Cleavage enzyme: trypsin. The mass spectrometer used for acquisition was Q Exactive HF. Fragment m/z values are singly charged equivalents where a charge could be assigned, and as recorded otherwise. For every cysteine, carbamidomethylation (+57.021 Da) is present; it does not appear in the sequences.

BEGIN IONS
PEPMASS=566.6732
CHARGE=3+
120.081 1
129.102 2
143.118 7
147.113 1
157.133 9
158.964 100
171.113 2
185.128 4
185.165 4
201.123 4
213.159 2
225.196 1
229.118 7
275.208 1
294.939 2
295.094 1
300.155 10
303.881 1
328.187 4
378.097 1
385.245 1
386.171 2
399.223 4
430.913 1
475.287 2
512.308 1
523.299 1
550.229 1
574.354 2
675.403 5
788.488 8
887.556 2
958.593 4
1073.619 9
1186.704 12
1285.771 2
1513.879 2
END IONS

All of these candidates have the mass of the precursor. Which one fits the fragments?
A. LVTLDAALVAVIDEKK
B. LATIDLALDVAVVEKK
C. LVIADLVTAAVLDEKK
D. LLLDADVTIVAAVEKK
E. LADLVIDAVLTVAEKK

It is E, LADLVIDAVLTVAEKK.

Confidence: 99%
Fragment matches: {"129.102": "y1-H2O", "147.113": "y1", "157.133": "a2", "185.128": "b2", "275.208": "y2", "300.155": "b3", "328.187": "internal DLV", "385.245": "internal AVLT", "399.223": "internal ADLV", "475.287": "y4", "512.308": "b5", "574.354": "y5", "675.403": "y6", "788.488": "y7", "887.556": "y8", "958.593": "y9", "1073.619": "y10", "1186.704": "y11", "1285.771": "y12", "1513.879": "y14"}